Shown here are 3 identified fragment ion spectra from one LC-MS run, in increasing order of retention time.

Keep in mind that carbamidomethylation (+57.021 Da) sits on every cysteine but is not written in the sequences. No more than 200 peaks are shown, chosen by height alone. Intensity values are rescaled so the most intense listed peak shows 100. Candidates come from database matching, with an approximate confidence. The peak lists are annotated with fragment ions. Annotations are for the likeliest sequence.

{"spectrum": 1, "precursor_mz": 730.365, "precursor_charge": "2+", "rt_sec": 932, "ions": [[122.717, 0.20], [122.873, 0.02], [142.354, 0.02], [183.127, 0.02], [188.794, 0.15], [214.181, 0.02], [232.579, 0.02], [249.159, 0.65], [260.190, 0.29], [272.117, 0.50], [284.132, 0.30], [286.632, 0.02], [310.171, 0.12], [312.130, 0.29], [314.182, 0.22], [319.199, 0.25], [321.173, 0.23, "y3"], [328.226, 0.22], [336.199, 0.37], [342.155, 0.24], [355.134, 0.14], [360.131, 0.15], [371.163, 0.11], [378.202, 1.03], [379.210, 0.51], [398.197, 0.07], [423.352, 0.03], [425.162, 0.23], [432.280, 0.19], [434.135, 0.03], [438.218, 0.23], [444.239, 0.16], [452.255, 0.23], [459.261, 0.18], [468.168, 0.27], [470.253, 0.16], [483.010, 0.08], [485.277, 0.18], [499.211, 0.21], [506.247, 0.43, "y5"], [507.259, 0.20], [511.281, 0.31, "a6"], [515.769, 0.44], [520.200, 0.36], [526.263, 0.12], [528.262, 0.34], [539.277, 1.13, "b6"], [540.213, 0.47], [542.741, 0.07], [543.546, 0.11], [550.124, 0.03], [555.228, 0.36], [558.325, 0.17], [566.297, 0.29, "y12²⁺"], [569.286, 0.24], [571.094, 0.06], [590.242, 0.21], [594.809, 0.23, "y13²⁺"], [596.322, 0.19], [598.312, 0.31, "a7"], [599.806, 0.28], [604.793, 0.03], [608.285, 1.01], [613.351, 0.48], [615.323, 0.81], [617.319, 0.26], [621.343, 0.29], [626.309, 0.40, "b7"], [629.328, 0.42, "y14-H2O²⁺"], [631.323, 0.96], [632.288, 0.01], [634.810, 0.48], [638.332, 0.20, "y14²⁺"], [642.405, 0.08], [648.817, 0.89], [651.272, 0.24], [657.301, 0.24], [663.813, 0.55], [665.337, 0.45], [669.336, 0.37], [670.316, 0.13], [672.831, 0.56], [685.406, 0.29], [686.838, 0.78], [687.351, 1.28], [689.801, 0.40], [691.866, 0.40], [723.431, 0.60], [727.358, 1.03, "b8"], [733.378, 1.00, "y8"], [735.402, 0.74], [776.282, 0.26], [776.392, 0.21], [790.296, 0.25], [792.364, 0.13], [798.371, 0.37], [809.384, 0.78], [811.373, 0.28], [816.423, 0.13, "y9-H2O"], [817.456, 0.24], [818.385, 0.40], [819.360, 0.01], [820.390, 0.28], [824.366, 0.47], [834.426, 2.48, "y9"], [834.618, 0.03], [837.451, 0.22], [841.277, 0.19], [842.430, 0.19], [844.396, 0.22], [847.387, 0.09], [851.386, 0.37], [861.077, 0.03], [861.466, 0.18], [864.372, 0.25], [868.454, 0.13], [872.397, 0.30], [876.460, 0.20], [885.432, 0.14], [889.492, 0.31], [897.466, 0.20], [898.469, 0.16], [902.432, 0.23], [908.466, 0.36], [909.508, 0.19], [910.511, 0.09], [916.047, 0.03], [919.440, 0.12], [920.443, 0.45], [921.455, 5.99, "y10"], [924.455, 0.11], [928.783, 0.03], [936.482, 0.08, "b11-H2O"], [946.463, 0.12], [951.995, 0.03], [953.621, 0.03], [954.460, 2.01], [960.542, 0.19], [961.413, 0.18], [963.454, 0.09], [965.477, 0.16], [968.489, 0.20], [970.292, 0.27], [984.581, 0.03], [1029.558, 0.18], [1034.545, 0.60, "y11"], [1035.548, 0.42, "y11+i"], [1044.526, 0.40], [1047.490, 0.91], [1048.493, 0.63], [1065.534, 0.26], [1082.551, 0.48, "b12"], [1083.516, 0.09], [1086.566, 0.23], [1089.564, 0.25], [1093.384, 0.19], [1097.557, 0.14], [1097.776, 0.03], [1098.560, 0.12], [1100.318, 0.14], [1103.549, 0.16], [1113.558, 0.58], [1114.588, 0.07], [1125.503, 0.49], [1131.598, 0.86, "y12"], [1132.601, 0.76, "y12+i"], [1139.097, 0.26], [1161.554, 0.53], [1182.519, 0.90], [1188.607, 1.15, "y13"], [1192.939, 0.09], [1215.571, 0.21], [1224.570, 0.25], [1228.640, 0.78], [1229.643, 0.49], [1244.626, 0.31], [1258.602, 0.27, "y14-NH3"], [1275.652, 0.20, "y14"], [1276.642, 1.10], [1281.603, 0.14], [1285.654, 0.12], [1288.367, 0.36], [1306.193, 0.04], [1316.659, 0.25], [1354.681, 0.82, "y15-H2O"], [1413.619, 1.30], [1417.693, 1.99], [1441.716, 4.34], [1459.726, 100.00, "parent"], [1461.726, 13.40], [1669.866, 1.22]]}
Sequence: SPSGPLSTGGIQGSSK
Probability: 0.90

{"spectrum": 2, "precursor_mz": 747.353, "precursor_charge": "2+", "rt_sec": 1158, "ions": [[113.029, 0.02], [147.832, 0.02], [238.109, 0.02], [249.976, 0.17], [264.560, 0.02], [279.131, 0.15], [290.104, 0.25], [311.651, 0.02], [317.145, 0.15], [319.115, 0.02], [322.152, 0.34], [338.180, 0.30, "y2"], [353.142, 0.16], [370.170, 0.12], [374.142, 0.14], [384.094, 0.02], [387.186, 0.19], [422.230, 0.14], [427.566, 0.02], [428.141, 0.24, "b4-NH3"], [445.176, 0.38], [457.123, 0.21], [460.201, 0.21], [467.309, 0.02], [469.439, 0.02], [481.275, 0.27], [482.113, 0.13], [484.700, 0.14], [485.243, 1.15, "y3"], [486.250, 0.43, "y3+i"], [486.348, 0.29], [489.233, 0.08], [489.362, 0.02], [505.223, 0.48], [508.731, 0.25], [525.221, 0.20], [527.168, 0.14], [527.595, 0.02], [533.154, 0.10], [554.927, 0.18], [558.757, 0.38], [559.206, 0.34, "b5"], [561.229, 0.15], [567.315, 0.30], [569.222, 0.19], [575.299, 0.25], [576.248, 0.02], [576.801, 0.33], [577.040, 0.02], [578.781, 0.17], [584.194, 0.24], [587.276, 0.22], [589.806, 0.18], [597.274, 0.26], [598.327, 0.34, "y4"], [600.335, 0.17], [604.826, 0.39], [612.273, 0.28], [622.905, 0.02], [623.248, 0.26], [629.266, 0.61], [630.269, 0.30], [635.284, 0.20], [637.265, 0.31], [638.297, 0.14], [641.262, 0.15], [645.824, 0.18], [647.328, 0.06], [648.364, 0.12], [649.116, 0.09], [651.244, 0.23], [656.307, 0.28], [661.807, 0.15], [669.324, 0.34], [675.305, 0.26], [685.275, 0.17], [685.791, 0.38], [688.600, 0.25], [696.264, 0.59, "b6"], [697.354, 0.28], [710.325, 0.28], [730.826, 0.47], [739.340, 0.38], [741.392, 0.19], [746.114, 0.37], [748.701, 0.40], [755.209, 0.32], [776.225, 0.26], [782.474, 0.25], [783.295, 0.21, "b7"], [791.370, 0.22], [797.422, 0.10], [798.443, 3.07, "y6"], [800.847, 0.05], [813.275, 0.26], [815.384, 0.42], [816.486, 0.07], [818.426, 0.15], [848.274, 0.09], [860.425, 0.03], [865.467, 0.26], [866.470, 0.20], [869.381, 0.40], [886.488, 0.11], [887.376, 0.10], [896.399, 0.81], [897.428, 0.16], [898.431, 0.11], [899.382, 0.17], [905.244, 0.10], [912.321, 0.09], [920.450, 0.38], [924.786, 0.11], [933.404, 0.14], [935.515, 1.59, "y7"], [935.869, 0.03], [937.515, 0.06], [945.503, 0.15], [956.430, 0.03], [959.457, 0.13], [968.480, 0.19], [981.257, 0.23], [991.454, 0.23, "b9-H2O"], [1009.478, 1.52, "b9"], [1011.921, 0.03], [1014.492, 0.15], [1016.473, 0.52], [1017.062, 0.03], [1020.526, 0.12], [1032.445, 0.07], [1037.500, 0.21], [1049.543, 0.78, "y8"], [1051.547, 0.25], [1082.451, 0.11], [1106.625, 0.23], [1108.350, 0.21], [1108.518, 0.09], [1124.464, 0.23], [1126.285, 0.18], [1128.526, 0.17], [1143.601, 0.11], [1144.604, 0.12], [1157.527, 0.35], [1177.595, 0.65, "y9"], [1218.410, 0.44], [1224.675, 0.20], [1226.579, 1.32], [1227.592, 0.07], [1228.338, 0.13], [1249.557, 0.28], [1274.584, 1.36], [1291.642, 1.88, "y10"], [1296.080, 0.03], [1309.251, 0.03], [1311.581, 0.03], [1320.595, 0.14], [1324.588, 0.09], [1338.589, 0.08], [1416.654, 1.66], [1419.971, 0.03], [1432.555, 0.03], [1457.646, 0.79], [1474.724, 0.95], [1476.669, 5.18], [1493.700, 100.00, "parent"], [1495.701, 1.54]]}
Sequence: SDNQNHSIIFYR
Probability: 0.90

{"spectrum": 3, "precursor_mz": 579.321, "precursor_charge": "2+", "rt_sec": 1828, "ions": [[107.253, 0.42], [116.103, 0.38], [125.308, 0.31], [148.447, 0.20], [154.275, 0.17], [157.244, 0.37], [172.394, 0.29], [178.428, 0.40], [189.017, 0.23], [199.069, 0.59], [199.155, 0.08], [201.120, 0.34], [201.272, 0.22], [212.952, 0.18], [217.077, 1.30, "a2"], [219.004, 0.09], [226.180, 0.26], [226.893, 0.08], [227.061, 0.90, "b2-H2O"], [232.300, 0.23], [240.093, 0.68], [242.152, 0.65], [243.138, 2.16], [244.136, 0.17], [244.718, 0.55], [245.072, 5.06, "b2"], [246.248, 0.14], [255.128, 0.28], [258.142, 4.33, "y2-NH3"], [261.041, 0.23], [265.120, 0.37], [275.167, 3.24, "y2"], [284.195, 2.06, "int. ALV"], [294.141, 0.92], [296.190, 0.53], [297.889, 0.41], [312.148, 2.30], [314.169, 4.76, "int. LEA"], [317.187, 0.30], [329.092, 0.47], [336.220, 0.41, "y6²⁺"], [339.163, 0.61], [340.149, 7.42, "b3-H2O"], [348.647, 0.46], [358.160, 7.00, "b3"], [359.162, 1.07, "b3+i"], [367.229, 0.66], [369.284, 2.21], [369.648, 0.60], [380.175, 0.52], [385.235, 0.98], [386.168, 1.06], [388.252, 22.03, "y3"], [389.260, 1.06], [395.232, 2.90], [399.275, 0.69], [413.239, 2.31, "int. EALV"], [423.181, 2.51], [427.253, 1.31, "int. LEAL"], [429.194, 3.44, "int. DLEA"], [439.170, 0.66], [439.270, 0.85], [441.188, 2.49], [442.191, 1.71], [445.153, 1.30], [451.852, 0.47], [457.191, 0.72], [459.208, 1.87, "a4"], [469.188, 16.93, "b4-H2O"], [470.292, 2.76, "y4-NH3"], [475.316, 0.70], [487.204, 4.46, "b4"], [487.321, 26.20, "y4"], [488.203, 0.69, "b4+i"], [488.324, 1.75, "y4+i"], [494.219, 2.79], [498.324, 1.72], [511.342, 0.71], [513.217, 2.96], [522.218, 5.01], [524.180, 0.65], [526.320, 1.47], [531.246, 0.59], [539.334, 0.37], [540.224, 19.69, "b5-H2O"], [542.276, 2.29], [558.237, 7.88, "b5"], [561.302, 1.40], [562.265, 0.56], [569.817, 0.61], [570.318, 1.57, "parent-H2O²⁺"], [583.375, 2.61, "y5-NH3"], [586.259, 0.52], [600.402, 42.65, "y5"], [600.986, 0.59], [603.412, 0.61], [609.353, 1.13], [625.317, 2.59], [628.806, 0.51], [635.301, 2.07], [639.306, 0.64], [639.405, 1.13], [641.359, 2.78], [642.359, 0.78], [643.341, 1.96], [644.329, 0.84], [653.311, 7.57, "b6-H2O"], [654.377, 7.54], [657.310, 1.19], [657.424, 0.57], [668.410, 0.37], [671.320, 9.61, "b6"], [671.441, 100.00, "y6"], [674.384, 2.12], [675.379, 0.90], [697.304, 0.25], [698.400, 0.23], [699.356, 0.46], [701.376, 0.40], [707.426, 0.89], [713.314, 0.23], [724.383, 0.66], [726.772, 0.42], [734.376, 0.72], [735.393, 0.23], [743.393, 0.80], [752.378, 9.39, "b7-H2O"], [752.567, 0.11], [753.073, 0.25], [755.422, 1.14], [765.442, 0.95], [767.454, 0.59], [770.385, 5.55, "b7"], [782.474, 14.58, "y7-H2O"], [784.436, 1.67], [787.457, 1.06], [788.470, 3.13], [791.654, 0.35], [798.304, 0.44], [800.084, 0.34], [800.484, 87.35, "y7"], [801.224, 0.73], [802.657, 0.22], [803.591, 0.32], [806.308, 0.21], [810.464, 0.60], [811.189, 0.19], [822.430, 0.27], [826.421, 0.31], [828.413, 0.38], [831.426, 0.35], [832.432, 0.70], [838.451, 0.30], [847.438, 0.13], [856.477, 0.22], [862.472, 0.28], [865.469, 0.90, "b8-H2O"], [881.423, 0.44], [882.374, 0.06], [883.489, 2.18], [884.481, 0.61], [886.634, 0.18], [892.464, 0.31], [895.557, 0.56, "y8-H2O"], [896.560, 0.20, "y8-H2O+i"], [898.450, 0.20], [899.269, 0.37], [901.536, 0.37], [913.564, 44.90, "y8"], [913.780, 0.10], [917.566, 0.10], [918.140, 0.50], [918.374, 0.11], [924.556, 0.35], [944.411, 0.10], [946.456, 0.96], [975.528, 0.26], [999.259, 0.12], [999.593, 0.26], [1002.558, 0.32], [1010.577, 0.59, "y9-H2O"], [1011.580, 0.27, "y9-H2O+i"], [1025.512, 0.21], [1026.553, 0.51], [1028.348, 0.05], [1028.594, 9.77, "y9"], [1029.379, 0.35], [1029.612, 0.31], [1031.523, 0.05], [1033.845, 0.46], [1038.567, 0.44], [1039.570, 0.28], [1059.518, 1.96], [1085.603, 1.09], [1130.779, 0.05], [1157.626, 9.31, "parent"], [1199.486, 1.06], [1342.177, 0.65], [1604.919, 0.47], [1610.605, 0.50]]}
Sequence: EDLEALVIQK
Probability: 0.99

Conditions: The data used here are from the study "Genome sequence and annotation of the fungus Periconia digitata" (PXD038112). Sample from Periconia digitata. Conditions of this sample: strain: Y3 (CNCM I-4278); material: mycelium. Digestion was done with trypsin. Recorded on timsTOF Pro.